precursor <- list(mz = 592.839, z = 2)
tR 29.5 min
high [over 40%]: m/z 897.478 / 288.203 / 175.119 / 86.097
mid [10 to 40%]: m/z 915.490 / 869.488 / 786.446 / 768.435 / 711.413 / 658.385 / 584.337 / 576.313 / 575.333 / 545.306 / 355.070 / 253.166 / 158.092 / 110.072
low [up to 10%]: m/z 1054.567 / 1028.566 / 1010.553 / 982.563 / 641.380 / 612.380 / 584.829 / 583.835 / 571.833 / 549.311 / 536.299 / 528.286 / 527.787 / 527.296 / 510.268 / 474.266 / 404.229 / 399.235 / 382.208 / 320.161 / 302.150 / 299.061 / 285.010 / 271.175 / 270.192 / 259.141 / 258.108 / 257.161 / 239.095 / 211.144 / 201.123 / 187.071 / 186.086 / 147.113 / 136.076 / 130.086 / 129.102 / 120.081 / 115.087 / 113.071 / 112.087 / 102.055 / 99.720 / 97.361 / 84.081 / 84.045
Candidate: LREQLAGELR
Chance of being right: 0.99
Chemical formula: C50H89N17O16
Matched intensity: 73%
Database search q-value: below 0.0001
Stretches of unproven order: none
Peak assignments: 175.12 (y1 +R) | 288.20 (y2 +L) | 474.27 (y4 +GE) | 545.31 (y5 +A) | 658.39 (y6 +L) | 786.45 (y7 +Q) | 915.49 (y8 +E) | 536.30 (y9^2 +R) | 270.19 (b2 +LR) | 399.24 (b3 +E) | 527.30 (b4 +Q) | 711.41 (b6 +LA) | 768.44 (b7 +G) | 897.48 (b8 +E) | 1010.55 (b9 +L) | 158.09 (y1-NH3) | 271.18 (y2-NH3) | 1054.57 (y9-NH3) | 527.79 (y9-NH3^2) | 253.17 (b2-NH3) | 382.21 (b3-NH3) | 510.27 (b4-NH3) | 869.49 (a8) | 982.56 (a9) | 583.84 (prec-H2O^2) | 187.07 (GE internal) | 258.11 (EQ internal) | 84.05 (E-H2O immonium) | 86.10 (L/I immonium) | 102.06 (E immonium) | 112.09 (R-NH3 immonium) | 528.29 (y9-NH3^2 isotope)

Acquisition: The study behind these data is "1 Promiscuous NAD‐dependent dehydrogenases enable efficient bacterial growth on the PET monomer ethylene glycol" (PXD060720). Sampled organism(s): Paracoccus denitrificans SD1. Experimental condition: material: cells. Protein digestion was performed with trypsin. Instrument: Orbitrap Exploris 480; fragmentation: HCD.